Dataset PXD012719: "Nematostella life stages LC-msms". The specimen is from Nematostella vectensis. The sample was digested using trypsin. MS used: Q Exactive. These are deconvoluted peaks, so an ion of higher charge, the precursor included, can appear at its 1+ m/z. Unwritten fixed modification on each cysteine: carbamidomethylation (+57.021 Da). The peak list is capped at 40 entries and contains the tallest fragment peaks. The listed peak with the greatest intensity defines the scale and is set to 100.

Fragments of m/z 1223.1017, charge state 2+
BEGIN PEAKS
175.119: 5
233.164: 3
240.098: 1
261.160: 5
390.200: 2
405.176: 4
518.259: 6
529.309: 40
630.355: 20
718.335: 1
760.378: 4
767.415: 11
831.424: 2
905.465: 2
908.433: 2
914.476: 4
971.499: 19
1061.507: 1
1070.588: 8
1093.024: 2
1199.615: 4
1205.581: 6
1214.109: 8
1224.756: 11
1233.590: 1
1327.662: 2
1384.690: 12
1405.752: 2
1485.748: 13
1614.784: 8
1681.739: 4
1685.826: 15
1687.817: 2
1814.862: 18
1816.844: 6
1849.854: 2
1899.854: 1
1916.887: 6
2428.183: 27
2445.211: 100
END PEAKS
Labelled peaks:
175.12: y1
233.16: a2
261.16: b2
390.20: b3
405.18: internal FEQ
518.26: b4
529.31: y5
630.36: y6
760.38: b6
767.42: y7
831.42: b7
908.43: b16++
914.48: y8
971.50: y9
1061.51: b9
1070.59: y10
1093.02: y20++
1199.62: y11
1214.11: prec-H2O++
1327.66: y12
1384.69: y13
1485.75: y14
1614.78: y15
1685.83: y16
1814.86: y17
1899.85: b17-NH3
1916.89: b17
2445.21: prec
Proposed sequence: LFEQLEAETGQEVGFHTPGSLR
Confidence: almost certain
Modifications: none | Molecular formula: C108H165N29O36 | Monoisotopic mass: 2444.1972 Da | Mass error: -3.4 ppm | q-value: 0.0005 | Species: Nematostella vectensis | Order not fixed by the main ion series: L1-F2, P18-L21